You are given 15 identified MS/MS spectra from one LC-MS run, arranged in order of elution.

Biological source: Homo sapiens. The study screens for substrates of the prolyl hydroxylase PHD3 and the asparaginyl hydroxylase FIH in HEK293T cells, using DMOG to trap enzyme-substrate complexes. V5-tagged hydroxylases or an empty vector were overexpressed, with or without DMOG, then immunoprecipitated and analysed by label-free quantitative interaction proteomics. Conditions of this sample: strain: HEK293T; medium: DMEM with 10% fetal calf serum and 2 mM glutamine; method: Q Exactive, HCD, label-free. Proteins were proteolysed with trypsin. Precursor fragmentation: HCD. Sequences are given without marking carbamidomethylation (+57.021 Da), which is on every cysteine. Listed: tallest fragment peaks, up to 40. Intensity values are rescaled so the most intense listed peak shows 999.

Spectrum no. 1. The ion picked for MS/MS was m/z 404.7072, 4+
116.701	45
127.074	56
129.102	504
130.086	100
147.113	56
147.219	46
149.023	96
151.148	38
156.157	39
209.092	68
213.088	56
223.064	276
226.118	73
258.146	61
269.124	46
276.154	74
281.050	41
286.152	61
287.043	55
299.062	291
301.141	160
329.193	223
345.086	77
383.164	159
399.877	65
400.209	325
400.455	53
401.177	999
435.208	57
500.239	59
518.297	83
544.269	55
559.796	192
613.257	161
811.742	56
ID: ERDPDKQTQNKEK
Probability correct: 99%
Molecular formula: C65H110N22O26 | Theoretical neutral mass: 1614.7962 Da | Intensity explained: 62% | Cleavages seen: 8 of 12 | Residues whose order the peaks leave open: E1-R2, K6-Q7, T8-Q9, N10-K11
Annotation:
147.11: y1
276.15: y2
518.30: y4
559.80: y9 2+
286.15: b2
401.18: b3
613.26: b5
435.21: b7 2+
129.10: y1-H2O
130.09: y1-NH3
258.15: y2-H2O
269.12: b2-NH3
383.16: b3-H2O
400.21: precursor-H2O 4+
400.46: precursor-NH3 4+
213.09: internal DP

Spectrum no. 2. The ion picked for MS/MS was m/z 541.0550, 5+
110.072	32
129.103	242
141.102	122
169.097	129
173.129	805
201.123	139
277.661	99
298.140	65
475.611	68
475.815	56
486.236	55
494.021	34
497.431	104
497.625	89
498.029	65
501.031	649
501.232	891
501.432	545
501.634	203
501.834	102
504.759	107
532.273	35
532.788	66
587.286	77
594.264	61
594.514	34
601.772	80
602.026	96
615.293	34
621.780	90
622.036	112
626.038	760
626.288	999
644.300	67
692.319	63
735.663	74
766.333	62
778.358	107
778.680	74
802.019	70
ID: SLPAEEGSSGKKDEGGGGSSSQDHGGRK
Probability correct: 90%
Molecular formula: C106H173N37O46 | Theoretical neutral mass: 2700.2335 Da | Intensity explained: 53% | Cleavages seen: 8 of 27 | Residues whose order the peaks leave open: S1-L2, G7-S8, S9-G15, G16-S19, S20-D23, H24-K28
Annotation:
277.66: y5 2+
486.24: y9 2+
615.29: y13 2+
644.30: y20 3+
692.32: y22 3+
778.36: y24 3+
802.02: y25 3+
501.03: y26 5+
201.12: b2
129.10: y1-H2O
173.13: a2
110.07: imm H
501.23: y26 5+ isotope
501.43: y26 5+ 2nd isotope
501.63: y26 5+ 3rd isotope

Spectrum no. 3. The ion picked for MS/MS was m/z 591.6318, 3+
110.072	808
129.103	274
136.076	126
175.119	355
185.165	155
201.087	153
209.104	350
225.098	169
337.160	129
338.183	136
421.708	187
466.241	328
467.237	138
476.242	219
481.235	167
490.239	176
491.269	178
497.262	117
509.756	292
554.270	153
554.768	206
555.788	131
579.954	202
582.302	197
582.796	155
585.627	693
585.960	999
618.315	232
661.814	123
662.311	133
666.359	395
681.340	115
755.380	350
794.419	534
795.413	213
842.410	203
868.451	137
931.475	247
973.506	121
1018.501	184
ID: RSSLSSHSHQSQIYR
Probability correct: 99%
Molecular formula: C73H117N27O25 | Theoretical neutral mass: 1771.8714 Da | Intensity explained: 71% | Cleavages seen: 8 of 14 | Residues whose order the peaks leave open: R1-S6, S11-Q12
Annotation:
175.12: y1
338.18: y2
666.36: y5
794.42: y6
931.48: y7
466.24: y7 2+
1018.50: y8
509.76: y8 2+
618.32: b6
755.38: b7
842.41: b8
421.71: b8 2+
490.24: b9 2+
554.27: b10 2+
661.81: b12 2+
481.24: b9-H2O 2+
585.63: precursor-H2O 3+
585.96: precursor-NH3 3+
225.10: internal SH
110.07: imm H
136.08: imm Y
554.77: b10 2+ isotope
662.31: b12 2+ isotope

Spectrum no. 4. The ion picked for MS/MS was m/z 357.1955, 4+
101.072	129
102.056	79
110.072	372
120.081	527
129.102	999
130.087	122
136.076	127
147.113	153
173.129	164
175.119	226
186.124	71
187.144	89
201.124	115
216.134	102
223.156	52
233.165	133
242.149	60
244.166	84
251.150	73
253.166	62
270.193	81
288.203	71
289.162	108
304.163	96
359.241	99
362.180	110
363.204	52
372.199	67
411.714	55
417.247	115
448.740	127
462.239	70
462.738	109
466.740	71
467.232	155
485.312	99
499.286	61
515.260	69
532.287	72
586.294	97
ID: SKFLQVHASSGHK
Probability correct: 99%
Molecular formula: C63H100N20O18 | Theoretical neutral mass: 1424.7524 Da | Intensity explained: 56% | Cleavages seen: 7 of 12 | Residues whose order the peaks leave open: S1-K2, L4-Q5, S9-H12
Annotation:
147.11: y1
515.26: y5
586.29: y6
362.18: y7 2+
411.71: y8 2+
532.29: y10 2+
216.13: b2
363.20: b3
129.10: y1-H2O
130.09: y1-NH3
466.74: y9-H2O 2+
467.23: y9-NH3 2+
101.07: imm Q
110.07: imm H
120.08: imm F

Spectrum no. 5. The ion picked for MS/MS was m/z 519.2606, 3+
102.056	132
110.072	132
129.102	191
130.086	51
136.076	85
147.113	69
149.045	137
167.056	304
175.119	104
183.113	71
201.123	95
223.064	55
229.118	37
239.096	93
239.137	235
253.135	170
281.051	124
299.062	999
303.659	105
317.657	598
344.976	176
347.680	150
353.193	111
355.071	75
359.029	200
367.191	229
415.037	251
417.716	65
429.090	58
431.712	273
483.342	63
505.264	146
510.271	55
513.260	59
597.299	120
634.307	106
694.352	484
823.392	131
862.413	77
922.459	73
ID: RNPHEVQ[Deamidated]PSYATR
Probability correct: 99%
Molecular formula: C66H102N22O22 | Theoretical neutral mass: 1554.7539 Da | Intensity explained: 49% | Cleavages seen: 7 of 12 | Residues whose order the peaks leave open: R1-H4, Y10-T12
Annotation:
175.12: y1
510.27: y4
597.30: y5
694.35: y6
347.68: y6 2+
823.39: y7
922.46: y8
505.26: b4
253.14: b4 2+
634.31: b5
317.66: b5 2+
367.19: b6 2+
862.41: b7
431.71: b7 2+
513.26: precursor-H2O 3+
201.12: internal EV-CO
229.12: internal EV
102.06: imm E
110.07: imm H
136.08: imm Y

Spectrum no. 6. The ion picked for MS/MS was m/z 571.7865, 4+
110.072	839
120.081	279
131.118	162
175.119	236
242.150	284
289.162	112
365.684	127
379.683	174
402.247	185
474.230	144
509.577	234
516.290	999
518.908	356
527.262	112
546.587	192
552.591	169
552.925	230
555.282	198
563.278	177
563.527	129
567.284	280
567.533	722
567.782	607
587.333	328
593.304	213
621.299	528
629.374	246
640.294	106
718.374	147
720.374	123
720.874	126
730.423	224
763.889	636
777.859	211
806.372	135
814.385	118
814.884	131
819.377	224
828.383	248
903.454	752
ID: RTESFHSYRDFQTINLNR
Probability correct: 99%
Molecular formula: C99H150N32O31 | Theoretical neutral mass: 2283.1145 Da | Intensity explained: 74% | Cleavages seen: 11 of 17 | Residues whose order the peaks leave open: R1-S4, Y8-D10, F11-Q12
Annotation:
175.12: y1
289.16: y2
402.25: y3
516.29: y4
629.37: y5
730.42: y6
720.37: y11 2+
763.89: y12 2+
555.28: y13 3+
474.23: b4
621.30: b5
379.68: b6 2+
640.29: b10 2+
777.86: b12 2+
518.91: b12 3+
828.38: b13 2+
552.59: b13 3+
819.38: b13-H2O 2+
593.30: a5
567.28: precursor-H2O 4+
567.53: precursor-NH3 4+
110.07: imm H
120.08: imm F
552.93: b13 3+ isotope
567.78: precursor-NH3 4+ isotope
720.87: y11 2+ isotope

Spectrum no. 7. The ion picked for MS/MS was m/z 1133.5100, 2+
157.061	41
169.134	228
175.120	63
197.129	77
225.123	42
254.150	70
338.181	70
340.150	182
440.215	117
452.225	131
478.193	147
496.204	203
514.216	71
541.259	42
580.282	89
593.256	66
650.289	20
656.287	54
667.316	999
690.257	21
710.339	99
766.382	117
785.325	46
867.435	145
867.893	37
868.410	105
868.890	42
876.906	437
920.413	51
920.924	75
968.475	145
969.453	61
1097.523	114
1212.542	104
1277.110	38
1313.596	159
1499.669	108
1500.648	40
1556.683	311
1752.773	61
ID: [Gln->pyro-Glu]-QIDSSPVGGETDETTVSQNYR
Probability correct: 99%
Molecular formula: C93H144N26O40 | Theoretical neutral mass: 2265.0033 Da | Intensity explained: 83% | Cleavages seen: 17 of 20 | Residues whose order the peaks leave open: Q1-I2, P6-V7, G9-E10
Annotation:
175.12: y1
338.18: y2
452.23: y3
580.28: y4
667.32: y5
766.38: y6
867.44: y7
968.48: y8
1097.52: y9
1212.54: y10
1313.60: y11
1499.67: y13
1556.68: y14
1752.77: y16
876.91: y16 2+
920.41: y17 2+
225.12: b2
340.15: b3
514.22: b5
710.34: b7
1500.65: b15
650.29: y5-NH3
867.89: y16-H2O 2+
496.20: b5-H2O
593.26: b6-H2O
197.13: a2
254.15: internal PVG
440.22: internal PVGGE
541.26: internal PVGGET

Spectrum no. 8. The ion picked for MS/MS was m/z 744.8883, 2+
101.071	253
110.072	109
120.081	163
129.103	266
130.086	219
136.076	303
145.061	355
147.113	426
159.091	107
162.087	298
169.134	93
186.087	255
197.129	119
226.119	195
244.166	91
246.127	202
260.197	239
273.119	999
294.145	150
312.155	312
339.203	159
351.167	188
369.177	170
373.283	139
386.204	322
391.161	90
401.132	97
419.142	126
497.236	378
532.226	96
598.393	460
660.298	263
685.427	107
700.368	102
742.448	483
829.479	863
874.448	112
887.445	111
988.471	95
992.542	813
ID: [Gln->pyro-Glu]-QISGQYSGSPQLLK
Probability correct: 99%
Molecular formula: C66H105N17O22 | Theoretical neutral mass: 1487.7620 Da | Intensity explained: 82% | Cleavages seen: 10 of 13 | Residues whose order the peaks leave open: Q1-S3, P10-Q11
Annotation:
147.11: y1
260.20: y2
373.28: y3
598.39: y5
685.43: y6
742.45: y7
829.48: y8
992.54: y9
312.16: b3
369.18: b4
497.24: b5
660.30: b6
129.10: y1-H2O
130.09: y1-NH3
294.15: b3-H2O
351.17: b4-H2O
197.13: a2
145.06: internal SG
186.09: internal GQ
226.12: internal PQ
273.12: internal SGQ
339.20: internal PQL
386.20: internal ISGQ
101.07: imm Q
136.08: imm Y

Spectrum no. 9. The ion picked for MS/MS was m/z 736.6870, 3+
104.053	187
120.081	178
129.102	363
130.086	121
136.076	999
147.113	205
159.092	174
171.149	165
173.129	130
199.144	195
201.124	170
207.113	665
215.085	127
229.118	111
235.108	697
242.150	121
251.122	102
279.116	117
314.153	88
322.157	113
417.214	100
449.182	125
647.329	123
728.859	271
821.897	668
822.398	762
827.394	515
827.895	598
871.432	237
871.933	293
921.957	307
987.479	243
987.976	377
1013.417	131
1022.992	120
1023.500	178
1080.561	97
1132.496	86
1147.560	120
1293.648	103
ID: YAMTVWYFDAEERAEAKK
Probability correct: 90%
Molecular formula: C101H146N24O30S | Theoretical neutral mass: 2207.0357 Da | Intensity explained: 73% | Cleavages seen: 8 of 17 | Residues whose order the peaks leave open: F8-K17
Annotation:
147.11: y1
1293.65: y11
647.33: y11 2+
728.86: y12 2+
821.90: y13 2+
871.43: y14 2+
921.96: y15 2+
987.48: y16 2+
1022.99: y17 2+
235.11: b2
129.10: y1-H2O
130.09: y1-NH3
449.18: b4-H2O
207.11: a2
173.13: internal TV-CO
201.12: internal TV
104.05: imm M
120.08: imm F
136.08: imm Y
159.09: imm W
822.40: y13 2+ isotope
871.93: y14 2+ isotope
987.98: y16 2+ isotope
1023.50: y17 2+ isotope

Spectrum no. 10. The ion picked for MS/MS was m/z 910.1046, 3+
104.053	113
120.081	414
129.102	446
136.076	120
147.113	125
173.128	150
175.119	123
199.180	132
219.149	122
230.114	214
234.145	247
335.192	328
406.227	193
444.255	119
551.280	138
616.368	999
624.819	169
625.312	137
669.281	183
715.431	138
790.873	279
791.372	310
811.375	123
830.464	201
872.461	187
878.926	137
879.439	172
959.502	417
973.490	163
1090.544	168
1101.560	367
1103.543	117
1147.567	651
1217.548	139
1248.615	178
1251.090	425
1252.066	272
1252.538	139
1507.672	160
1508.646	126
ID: SLSRPTTETQFSNMGMEDVPLATSK selected as M+1
Probability correct: 90%
Molecular formula: C114H187N31O42S2 | Theoretical neutral mass: 2726.2891 Da | Intensity explained: 72% | Cleavages seen: 15 of 24 | Residues whose order the peaks leave open: S1-R4, P5-E8, S12-M14, P20-L21
Annotation:
147.11: y1
234.15: y2
335.19: y3
406.23: y4
616.37: y6
715.43: y7
830.46: y8
959.50: y9
1090.54: y10
1147.57: y11
444.26: b4
872.46: b8
973.49: b9
1101.56: b10
551.28: b10 2+
1248.62: b11
624.82: b11 2+
790.87: b14 2+
129.10: y1-H2O
173.13: a2
230.11: internal TQ
104.05: imm M
120.08: imm F
791.37: b14 2+ isotope

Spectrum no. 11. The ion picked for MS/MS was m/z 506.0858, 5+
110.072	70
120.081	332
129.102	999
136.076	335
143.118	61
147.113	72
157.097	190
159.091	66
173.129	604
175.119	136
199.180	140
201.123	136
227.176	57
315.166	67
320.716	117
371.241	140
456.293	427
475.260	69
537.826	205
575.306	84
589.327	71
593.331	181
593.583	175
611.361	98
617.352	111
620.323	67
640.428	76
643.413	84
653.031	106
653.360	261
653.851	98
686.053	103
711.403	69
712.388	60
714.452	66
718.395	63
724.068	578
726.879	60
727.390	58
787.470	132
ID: GVSINVLRHEAEFYGITPLVRR
Probability correct: 99%
Molecular formula: C114H184N34O31 | Theoretical neutral mass: 2525.3867 Da | Intensity explained: 71% | Cleavages seen: 11 of 21 | Residues whose order the peaks leave open: G1-V2, S3-I4, L7-E10, A11-E12, G15-I16, P18-R21
Annotation:
175.12: y1
640.43: y5
320.72: y5 2+
371.24: y6 2+
456.29: y8 2+
537.83: y9 2+
611.36: y10 2+
711.40: y12 2+
653.03: y16 3+
686.05: y17 3+
724.07: y18 3+
157.10: b2
726.88: b13 2+
129.10: a2
173.13: internal SI-CO
201.12: internal SI
315.17: internal SIN
110.07: imm H
120.08: imm F
136.08: imm Y

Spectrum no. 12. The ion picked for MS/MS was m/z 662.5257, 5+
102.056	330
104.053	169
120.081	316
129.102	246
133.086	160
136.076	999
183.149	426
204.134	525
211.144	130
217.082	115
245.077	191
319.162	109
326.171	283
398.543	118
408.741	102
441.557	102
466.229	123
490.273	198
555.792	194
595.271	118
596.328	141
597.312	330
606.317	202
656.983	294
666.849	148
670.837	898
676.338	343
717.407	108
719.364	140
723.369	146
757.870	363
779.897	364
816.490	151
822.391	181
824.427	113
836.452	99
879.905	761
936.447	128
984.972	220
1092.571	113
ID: KRGFEVVYMTEPIDEYCVQQLKEFDGK
Probability correct: 99%
Molecular formula: C148H226N36O46S2 | Theoretical neutral mass: 3307.5893 Da | Intensity explained: 89% | Cleavages seen: 19 of 26 | Residues whose order the peaks leave open: K1-V6, G26-K27
Annotation:
204.13: y2
319.16: y3
466.23: y4
595.27: y5
723.37: y6
836.45: y7
1092.57: y9
596.33: y10 2+
676.34: y11 2+
757.87: y12 2+
822.39: y13 2+
879.91: y14 2+
936.45: y15 2+
984.97: y16 2+
656.98: y16 3+
717.41: b6
408.74: b7 2+
490.27: b8 2+
555.79: b9 2+
606.32: b10 2+
670.84: b11 2+
719.36: b12 2+
129.10: y1-H2O
597.31: b10-H2O 2+
183.15: internal PI-CO
211.14: internal PI
217.08: internal DE-CO
245.08: internal DE
326.17: internal PID
102.06: imm E
104.05: imm M
120.08: imm F
136.08: imm Y

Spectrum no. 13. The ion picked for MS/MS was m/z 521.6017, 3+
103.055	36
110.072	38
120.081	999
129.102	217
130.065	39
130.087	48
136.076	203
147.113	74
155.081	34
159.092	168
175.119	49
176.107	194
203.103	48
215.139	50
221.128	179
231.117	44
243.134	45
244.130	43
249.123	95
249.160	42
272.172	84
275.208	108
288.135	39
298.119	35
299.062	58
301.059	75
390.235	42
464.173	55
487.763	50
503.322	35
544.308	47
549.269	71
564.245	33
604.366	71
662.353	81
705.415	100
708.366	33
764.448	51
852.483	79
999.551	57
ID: FTEWFFTTIDKK
Probability correct: 99%
Molecular formula: C77H107N15O20 | Theoretical neutral mass: 1561.7817 Da | Intensity explained: 64% | Cleavages seen: 10 of 11 | Residues whose order the peaks leave open: E3-W4
Annotation:
147.11: y1
275.21: y2
390.24: y3
503.32: y4
604.37: y5
705.42: y6
852.48: y7
999.55: y8
708.37: y11 2+
249.12: b2
564.25: b4
129.10: y1-H2O
130.09: y1-NH3
221.13: a2
203.10: internal TT
215.14: internal TI
244.13: internal DK
120.08: imm F
159.09: imm W

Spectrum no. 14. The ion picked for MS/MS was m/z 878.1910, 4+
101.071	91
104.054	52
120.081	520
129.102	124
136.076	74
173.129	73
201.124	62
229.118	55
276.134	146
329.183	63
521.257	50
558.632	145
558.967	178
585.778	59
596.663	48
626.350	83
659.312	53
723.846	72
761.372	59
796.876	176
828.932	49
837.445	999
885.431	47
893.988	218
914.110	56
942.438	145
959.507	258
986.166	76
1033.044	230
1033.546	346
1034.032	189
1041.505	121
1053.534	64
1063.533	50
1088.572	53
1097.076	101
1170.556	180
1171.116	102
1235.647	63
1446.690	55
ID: [Gln->pyro-Glu]-QLKDNTCVVEFQFMLPTSHPNRGNIPTLNR
Probability correct: 90%
Molecular formula: C153H241N45O46S2 | Theoretical neutral mass: 3508.7344 Da | Intensity explained: 79% | Cleavages seen: 9 of 29 | Residues whose order the peaks leave open: Q1-V8, P16-H19, P20-R30
Annotation:
626.35: y11 2+
837.45: y15 2+
558.63: y15 3+
893.99: y16 2+
959.51: y17 2+
1033.04: y18 2+
1097.08: y19 2+
942.44: b8
1041.51: b9
521.26: b9 2+
1170.56: b10
585.78: b10 2+
659.31: b11 2+
796.88: b13 2+
828.93: y15-NH3 2+
1446.69: b25-H2O 2+
201.12: internal VE-CO
229.12: internal VE
276.13: internal FQ
329.18: internal TLN
101.07: imm Q
104.05: imm M
120.08: imm F
558.97: y15 3+ isotope
1033.55: y18 2+ isotope

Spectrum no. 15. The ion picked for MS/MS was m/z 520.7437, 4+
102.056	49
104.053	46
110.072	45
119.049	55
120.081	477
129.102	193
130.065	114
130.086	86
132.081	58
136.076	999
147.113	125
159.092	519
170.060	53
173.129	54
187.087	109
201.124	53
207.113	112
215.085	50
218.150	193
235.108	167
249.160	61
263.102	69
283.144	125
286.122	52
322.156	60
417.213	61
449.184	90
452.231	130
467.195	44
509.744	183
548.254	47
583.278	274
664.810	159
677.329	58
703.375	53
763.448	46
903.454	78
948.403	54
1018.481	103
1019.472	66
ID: YAMTVWYFDAEERAEAK
Probability correct: 99%
Molecular formula: C95H134N22O29S | Theoretical neutral mass: 2078.9408 Da | Intensity explained: 79% | Cleavages seen: 9 of 16 | Residues whose order the peaks leave open: Y1-A2, M3-T4, V5-W6, A10-E11, E12-E15
Annotation:
147.11: y1
218.15: y2
703.38: y6
903.45: y8
452.23: y8 2+
1018.48: y9
509.74: y9 2+
583.28: y10 2+
664.81: y11 2+
235.11: b2
467.20: b4
129.10: y1-H2O
130.09: y1-NH3
201.12: y2-NH3
449.18: b4-H2O
548.25: b5-H2O
207.11: a2
263.10: internal FD
102.06: imm E
104.05: imm M
120.08: imm F
136.08: imm Y
159.09: imm W